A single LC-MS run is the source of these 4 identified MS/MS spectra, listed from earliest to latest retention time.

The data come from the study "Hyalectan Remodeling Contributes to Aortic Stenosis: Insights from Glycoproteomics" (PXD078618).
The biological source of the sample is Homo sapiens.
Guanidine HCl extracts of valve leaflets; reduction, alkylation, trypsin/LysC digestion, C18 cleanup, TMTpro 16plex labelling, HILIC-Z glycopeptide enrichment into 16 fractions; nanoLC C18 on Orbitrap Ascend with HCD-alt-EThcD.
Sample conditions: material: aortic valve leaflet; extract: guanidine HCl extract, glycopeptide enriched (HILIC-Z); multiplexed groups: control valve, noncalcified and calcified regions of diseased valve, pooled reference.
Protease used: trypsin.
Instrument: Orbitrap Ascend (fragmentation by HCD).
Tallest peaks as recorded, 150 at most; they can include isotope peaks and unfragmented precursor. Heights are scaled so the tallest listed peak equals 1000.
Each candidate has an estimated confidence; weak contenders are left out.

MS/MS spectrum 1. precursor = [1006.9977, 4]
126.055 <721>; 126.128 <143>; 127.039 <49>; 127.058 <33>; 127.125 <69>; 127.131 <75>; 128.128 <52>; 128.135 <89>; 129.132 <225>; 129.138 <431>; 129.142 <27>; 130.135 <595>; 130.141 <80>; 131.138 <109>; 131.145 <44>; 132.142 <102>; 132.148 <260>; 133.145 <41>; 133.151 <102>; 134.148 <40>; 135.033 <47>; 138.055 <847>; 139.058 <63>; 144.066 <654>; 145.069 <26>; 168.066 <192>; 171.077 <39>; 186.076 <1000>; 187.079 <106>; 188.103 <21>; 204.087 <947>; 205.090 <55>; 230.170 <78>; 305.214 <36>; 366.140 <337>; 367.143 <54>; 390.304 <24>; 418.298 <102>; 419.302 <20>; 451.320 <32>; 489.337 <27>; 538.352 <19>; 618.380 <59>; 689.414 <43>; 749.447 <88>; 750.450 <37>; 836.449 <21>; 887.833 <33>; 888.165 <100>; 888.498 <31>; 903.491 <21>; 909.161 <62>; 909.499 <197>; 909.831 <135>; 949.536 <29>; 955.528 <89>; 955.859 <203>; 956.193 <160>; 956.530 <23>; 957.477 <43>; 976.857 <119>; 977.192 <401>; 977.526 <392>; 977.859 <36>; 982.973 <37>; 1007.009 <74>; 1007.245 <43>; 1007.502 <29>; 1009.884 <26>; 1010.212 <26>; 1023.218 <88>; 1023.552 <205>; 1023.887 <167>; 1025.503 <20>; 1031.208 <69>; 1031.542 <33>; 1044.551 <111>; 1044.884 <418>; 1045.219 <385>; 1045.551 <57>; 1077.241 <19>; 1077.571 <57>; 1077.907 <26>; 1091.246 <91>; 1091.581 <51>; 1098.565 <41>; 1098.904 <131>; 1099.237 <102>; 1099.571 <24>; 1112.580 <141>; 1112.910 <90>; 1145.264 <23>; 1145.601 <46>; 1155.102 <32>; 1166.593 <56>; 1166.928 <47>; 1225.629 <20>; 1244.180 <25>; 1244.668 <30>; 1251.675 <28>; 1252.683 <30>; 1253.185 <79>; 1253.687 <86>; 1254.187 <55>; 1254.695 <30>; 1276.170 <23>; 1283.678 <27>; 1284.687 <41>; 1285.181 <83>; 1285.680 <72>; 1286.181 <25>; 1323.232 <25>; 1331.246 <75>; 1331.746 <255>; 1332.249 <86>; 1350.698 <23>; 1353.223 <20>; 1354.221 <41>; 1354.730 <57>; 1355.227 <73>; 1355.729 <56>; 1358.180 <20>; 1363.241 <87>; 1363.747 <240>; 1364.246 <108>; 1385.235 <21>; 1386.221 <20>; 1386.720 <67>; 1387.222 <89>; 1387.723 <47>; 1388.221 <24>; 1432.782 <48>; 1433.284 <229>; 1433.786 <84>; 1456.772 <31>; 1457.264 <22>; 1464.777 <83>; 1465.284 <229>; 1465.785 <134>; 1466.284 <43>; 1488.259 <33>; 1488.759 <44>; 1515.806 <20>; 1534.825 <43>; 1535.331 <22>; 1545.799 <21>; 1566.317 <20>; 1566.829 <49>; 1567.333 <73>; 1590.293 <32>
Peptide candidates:
1. [TMTpro]-IAEAM[Oxidation]LQTTTRPN[Glycan:HexNAc4Hex3]QTPNSK[TMTpro] via the M+1 peak | good, 90%
Modified residues: a TMTpro tag on the N-terminus, oxidation on M5, an N-glycan of composition HexNAc4Hex3 on N13 and a TMTpro tag on K19
Theoretical neutral mass: 4022.9485 Da
Bond coverage: 9 of 18
Source protein: Proteoglycan 4 (PRG4, Q92954)
Precursor neutral mass: 4023.962 Da (M+1 peak)
Stretches of unproven order: Q7-T15, P16-N17
Assigned peaks: tag reporter = 126.128, tag reporter = 127.125, tag reporter = 127.131, tag reporter = 128.128, tag reporter = 128.135, tag reporter = 129.132, tag reporter = 129.138, tag reporter = 129.142, tag reporter = 130.135, tag reporter = 130.141, tag reporter = 131.138, tag reporter = 131.145, tag reporter = 132.142, tag reporter = 132.148, tag reporter = 133.145, tag reporter = 133.151, tag reporter = 134.148, ox HexNAc fragment = 138.055, ox HexNAc fragment M+1 = 139.058, ox HexNAc fragment = 144.066, ox HexNAc fragment M+1 = 145.069, ox HexNAc-2H2O = 168.066, ox HexNAc-H2O = 186.076, ox HexNAc-H2O M+1 = 187.079, ox HexNAc = 204.087, ox HexNAc M+1 = 205.090, whole tag = 305.214, ox HexHexNAc = 366.140, ox HexHexNAc M+1 = 367.143, a1 = 390.304, b1 = 418.298, b1 M+1 = 419.302, y1 = 451.320, b2 = 489.337, y2 = 538.352, b3 = 618.380, b4 = 689.414, y4 = 749.447, y4 M+1 = 750.450, b5 = 836.449, Y0^3 = 909.161, Y0^3 M+1 = 909.499, Y0^3 M+2 = 909.831, b6 = 949.536, Y1^3 = 976.857, Y1^3 M+1 = 977.192, Y1^3 M+2 = 977.526, Y1^3 M+3 = 977.859, Y2^3 = 1044.551, Y2^3 M+1 = 1044.884, Y2^3 M+2 = 1045.219, Y2^3 M+3 = 1045.551, Y3^3 = 1098.565, Y3^3 M+1 = 1098.904, Y3^3 M+2 = 1099.237, Y3^3 M+3 = 1099.571, Y0^2 = 1363.241, Y0^2 M+1 = 1363.747, Y0^2 M+2 = 1364.246, Y1^2 = 1464.777, Y1^2 M+1 = 1465.284, Y1^2 M+2 = 1465.785, Y1^2 M+3 = 1466.284, Y2^2 = 1566.317, Y2^2 M+1 = 1566.829, Y2^2 M+2 = 1567.333

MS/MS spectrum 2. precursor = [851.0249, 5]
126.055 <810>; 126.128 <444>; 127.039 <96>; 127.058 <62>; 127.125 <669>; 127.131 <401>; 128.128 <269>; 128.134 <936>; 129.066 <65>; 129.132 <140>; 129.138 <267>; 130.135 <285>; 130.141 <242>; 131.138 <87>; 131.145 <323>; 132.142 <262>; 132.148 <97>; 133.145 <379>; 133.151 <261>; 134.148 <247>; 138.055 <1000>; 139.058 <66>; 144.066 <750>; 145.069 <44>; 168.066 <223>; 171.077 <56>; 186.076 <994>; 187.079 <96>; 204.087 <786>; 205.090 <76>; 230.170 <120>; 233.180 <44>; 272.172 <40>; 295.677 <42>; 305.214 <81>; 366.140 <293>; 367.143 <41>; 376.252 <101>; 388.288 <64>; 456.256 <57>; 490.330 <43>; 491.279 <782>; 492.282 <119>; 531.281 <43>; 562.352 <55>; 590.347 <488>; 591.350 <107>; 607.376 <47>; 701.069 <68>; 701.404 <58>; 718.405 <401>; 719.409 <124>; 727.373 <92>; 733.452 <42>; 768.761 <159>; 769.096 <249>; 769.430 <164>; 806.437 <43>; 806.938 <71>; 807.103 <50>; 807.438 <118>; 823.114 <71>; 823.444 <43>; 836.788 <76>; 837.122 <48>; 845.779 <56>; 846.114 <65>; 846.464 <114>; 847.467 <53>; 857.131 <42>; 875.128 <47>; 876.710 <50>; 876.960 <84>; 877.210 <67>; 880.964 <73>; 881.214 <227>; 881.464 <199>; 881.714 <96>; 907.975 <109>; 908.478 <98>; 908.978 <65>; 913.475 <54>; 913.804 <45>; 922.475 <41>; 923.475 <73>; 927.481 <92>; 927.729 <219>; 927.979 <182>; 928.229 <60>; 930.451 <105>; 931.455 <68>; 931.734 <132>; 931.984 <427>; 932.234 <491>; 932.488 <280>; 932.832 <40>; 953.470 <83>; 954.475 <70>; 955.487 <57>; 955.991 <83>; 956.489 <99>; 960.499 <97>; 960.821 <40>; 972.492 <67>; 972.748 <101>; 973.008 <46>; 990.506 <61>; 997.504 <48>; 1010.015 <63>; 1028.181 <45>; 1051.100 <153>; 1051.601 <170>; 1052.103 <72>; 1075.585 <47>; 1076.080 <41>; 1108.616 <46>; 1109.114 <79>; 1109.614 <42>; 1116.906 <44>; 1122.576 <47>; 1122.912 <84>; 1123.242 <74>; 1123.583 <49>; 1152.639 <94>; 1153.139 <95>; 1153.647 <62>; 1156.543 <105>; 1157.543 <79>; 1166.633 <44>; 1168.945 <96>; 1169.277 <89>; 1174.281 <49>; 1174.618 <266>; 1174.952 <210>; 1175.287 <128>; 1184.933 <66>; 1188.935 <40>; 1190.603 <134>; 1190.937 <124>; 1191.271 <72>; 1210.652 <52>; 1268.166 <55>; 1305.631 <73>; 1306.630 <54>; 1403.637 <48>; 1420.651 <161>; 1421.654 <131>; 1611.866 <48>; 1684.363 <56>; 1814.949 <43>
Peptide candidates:
1. [TMTpro]-ADVEQNTEDNGK[TMTpro]PEK[TMTpro]PEPSSPSPR + O-linked sugar of composition HexNAc2Hex2 (+730.264 Da) (site open) | good, 90%
Precursor neutral mass: 4250.088 Da
Assigned peaks: tag reporter = 126.128, tag reporter = 127.125, tag reporter = 127.131, tag reporter = 128.128, tag reporter = 128.134, tag reporter = 129.132, tag reporter = 129.138, tag reporter = 130.135, tag reporter = 130.141, tag reporter = 131.138, tag reporter = 131.145, tag reporter = 132.142, tag reporter = 132.148, tag reporter = 133.145, tag reporter = 133.151, tag reporter = 134.148, ox HexNAc fragment = 138.055, ox HexNAc fragment M+1 = 139.058, ox HexNAc fragment = 144.066, ox HexNAc fragment M+1 = 145.069, ox HexNAc-2H2O = 168.066, ox HexNAc-H2O = 186.076, ox HexNAc-H2O M+1 = 187.079, ox HexNAc = 204.087, ox HexNAc M+1 = 205.090, y2 = 272.172, whole tag = 305.214, ox HexHexNAc = 366.140, ox HexHexNAc M+1 = 367.143, b1 = 376.252, y4 = 456.256, internal GK[TMTpro] = 490.330, b2 = 491.279, b2 M+1 = 492.282, a3 = 562.352, b3 = 590.347, b3 M+1 = 591.350, y14^3 = 701.069, y14^3 M+1 = 701.404, y7 = 727.373, y12^2 = 806.437, y12^2 M+1 = 806.938, y12^2 M+2 = 807.438, Y0^4 = 880.964, Y0^4 M+1 = 881.214, Y0^4 M+2 = 881.464, Y0^4 M+3 = 881.714, Y1^4 = 931.734, Y1^4 M+1 = 931.984, Y1^4 M+2 = 932.234, Y1^4 M+3 = 932.488, y9 = 953.470, y9 M+1 = 954.475, y14^2 = 1051.100, y14^2 M+1 = 1051.601, y14^2 M+2 = 1052.103, Y0^3 = 1174.281, b10-NH3 = 1403.637, b10 = 1420.651, b10 M+1 = 1421.654, y12 = 1611.866

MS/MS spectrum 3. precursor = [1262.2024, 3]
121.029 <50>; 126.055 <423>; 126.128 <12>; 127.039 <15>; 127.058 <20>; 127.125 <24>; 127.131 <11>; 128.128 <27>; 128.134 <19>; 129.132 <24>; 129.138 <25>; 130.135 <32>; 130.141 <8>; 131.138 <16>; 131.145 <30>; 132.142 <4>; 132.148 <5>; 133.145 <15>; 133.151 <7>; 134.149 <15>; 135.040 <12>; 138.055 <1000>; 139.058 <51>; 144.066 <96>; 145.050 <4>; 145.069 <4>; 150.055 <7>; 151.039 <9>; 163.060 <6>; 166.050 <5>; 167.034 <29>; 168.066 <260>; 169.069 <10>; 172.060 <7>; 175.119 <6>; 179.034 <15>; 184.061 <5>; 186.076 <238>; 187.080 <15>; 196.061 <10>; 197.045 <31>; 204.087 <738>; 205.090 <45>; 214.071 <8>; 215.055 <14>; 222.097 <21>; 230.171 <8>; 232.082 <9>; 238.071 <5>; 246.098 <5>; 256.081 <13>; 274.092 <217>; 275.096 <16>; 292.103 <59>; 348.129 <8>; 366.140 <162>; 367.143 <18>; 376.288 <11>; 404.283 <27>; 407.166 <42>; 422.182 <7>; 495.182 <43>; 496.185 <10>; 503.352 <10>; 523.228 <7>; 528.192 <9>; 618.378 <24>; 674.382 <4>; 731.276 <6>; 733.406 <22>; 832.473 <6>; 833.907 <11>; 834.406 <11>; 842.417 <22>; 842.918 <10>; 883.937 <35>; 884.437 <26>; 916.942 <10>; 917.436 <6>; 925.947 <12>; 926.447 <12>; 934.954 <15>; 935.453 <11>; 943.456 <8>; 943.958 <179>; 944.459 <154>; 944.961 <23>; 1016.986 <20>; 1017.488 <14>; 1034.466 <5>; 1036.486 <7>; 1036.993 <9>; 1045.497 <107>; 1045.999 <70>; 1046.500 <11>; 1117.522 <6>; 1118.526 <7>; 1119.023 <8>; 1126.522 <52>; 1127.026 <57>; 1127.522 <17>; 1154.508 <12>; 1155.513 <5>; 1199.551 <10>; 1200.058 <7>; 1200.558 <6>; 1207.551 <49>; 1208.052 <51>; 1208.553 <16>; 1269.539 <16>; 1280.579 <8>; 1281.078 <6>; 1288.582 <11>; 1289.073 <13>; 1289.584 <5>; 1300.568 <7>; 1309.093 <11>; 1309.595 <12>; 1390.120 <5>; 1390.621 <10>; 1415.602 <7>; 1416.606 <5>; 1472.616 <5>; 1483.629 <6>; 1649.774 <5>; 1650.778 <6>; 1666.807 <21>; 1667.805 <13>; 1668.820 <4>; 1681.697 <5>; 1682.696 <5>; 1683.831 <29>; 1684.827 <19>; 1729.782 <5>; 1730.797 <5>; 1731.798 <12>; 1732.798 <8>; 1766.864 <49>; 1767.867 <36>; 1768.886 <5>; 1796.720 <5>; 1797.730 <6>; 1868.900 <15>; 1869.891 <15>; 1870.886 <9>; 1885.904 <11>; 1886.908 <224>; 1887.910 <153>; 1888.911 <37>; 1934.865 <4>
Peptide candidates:
1. [TMTpro]-VVDDVSN[Glycan:HexNAc5Hex4Fuc1NeuAc1]QTSC[Carbamidomethyl]R | good, 90%
Modified residues: a TMTpro tag on the N-terminus, an N-glycan of composition HexNAc5Hex4Fuc1NeuAc1 on N7 and carbamidomethylation on C11
Theoretical neutral mass: 3783.5833 Da
Bond coverage: 3 of 11
Source protein: Cytokine receptor-like factor 1 (CRLF1, O75462)
Precursor neutral mass: 3783.585 Da
Stretches of unproven order: V2-D3, V5-R12
Assigned peaks: tag reporter = 126.128, tag reporter = 127.125, tag reporter = 127.131, tag reporter = 128.128, tag reporter = 128.134, tag reporter = 129.132, tag reporter = 129.138, tag reporter = 130.135, tag reporter = 130.141, tag reporter = 131.138, tag reporter = 131.145, tag reporter = 132.142, tag reporter = 132.148, tag reporter = 133.145, tag reporter = 133.151, tag reporter = 134.149, ox HexNAc fragment = 138.055, ox HexNAc fragment M+1 = 139.058, ox HexNAc fragment = 144.066, ox HexNAc fragment M+1 = 145.069, ox HexNAc-2H2O = 168.066, ox HexNAc-2H2O M+1 = 169.069, ox HexNAc-H2O = 186.076, ox HexNAc-H2O M+1 = 187.080, ox HexNAc = 204.087, ox HexNAc M+1 = 205.090, ox NeuAc-H2O = 274.092, ox NeuAc-H2O M+1 = 275.096, ox NeuAc = 292.103, ox HexHexNAc = 366.140, ox HexHexNAc M+1 = 367.143, a1 = 376.288, b1 = 404.283, b3 = 618.378, b4 = 733.406, Y0^2 = 842.417, Y0^2 M+1 = 842.918, Y1^2 = 943.958, Y1^2 M+1 = 944.459, Y1^2 M+2 = 944.961, Y1+Fuc^2 = 1016.986, Y1+Fuc^2 M+1 = 1017.488, Y2^2 = 1045.497, Y2^2 M+1 = 1045.999, Y2^2 M+2 = 1046.500, Y3^2 = 1126.522, Y3^2 M+1 = 1127.026, Y3^2 M+2 = 1127.522, Y4^2 = 1207.551, Y4^2 M+1 = 1208.052, Y4^2 M+2 = 1208.553, Y5^2 = 1288.582, Y5^2 M+1 = 1289.073, Y5^2 M+2 = 1289.584, Y0 = 1683.831, Y0 M+1 = 1684.827, Y1 = 1886.908, Y1 M+1 = 1887.910, Y1 M+2 = 1888.911

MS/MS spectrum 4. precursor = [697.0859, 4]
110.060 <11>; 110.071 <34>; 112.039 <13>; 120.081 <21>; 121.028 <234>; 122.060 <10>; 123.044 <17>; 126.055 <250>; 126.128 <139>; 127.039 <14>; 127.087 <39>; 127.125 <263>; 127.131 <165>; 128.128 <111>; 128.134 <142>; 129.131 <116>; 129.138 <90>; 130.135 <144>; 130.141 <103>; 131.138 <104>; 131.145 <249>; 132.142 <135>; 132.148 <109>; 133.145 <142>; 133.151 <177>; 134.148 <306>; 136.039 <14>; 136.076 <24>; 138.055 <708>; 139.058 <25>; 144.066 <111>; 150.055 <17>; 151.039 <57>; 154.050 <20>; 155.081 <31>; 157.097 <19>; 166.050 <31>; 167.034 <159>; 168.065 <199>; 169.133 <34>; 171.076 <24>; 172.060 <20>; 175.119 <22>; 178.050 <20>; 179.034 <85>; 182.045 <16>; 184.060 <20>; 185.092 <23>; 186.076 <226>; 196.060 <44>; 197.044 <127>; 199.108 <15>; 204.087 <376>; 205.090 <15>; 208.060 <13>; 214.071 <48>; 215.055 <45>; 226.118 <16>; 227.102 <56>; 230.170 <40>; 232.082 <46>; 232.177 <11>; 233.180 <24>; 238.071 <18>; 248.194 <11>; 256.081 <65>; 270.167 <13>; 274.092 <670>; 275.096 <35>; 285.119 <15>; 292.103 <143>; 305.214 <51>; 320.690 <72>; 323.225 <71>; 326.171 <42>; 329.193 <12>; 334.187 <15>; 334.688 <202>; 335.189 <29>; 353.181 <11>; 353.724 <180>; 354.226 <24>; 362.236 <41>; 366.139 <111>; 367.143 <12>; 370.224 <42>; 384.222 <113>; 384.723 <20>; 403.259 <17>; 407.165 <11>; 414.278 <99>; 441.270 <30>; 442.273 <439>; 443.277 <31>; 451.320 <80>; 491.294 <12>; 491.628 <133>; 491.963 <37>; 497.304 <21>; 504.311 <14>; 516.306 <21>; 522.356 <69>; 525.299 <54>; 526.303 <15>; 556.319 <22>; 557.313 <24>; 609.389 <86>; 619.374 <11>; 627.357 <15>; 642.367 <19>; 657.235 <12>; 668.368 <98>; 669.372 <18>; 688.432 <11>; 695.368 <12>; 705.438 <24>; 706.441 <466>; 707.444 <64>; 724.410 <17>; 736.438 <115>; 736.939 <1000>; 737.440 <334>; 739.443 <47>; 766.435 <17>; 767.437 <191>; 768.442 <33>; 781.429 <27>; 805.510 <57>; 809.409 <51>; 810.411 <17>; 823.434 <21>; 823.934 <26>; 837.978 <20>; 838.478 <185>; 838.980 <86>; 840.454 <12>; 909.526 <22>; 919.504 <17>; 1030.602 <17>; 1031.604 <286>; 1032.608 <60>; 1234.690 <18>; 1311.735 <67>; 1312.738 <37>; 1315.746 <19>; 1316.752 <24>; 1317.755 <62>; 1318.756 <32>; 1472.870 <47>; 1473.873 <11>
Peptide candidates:
1. [TMTpro]-HPEVPS[Glycan:O-HexNAc2Hex2NeuAc2]AK[TMTpro] | good, 90%
Modified residues: a TMTpro tag on the N-terminus, O-linked sugar of composition HexNAc2Hex2NeuAc2 on S6 and a TMTpro tag on K8
Theoretical neutral mass: 2784.3196 Da
Bond coverage: 7 of 7
Source protein: Versican core protein (VCAN, P13611)
Precursor neutral mass: 2784.314 Da
Stretches of unproven order: none
Assigned peaks: imm H = 110.071, tag reporter = 126.128, tag reporter = 127.125, tag reporter = 127.131, tag reporter = 128.128, tag reporter = 128.134, tag reporter = 129.131, tag reporter = 129.138, tag reporter = 130.135, tag reporter = 130.141, tag reporter = 131.138, tag reporter = 131.145, tag reporter = 132.142, tag reporter = 132.148, tag reporter = 133.145, tag reporter = 133.151, tag reporter = 134.148, ox HexNAc fragment = 138.055, ox HexNAc fragment M+1 = 139.058, ox HexNAc fragment = 144.066, internal PS-CO = 157.097, ox HexNAc-2H2O = 168.065, internal PS = 185.092, ox HexNAc-H2O = 186.076, internal PE-CO = 199.108, ox HexNAc = 204.087, ox HexNAc M+1 = 205.090, internal PE = 227.102, b2^2 = 270.167, ox NeuAc-H2O = 274.092, ox NeuAc-H2O M+1 = 275.096, ox NeuAc = 292.103, whole tag = 305.214, internal PEV = 326.171, b3^2 = 334.688, b3^2 M+1 = 335.189, y4^2 = 353.724, y4^2 M+1 = 354.226, ox HexHexNAc = 366.139, ox HexHexNAc M+1 = 367.143, b4^2 = 384.222, b4^2 M+1 = 384.723, y5^2 = 403.259, a1 = 414.278, b1 = 442.273, b1 M+1 = 443.277, y1 = 451.320, Y0^3 = 491.628, Y0^3 M+1 = 491.963, y7^2 = 516.306, y2 = 522.356, y3 = 609.389, ox HexHexNAcNeuAc = 657.235, b3 = 668.368, b3 M+1 = 669.372, y4-H2O = 688.432, y4 = 706.441, y4 M+1 = 707.444, Y0^2 = 736.939, Y0^2 M+1 = 737.440, a4 = 739.443, b4 = 767.437, b4 M+1 = 768.442, y5 = 805.510, Y1^2 = 838.478, Y1^2 M+1 = 838.980, y7 = 1031.604, y7 M+1 = 1032.608, Y0 = 1472.870, Y0 M+1 = 1473.873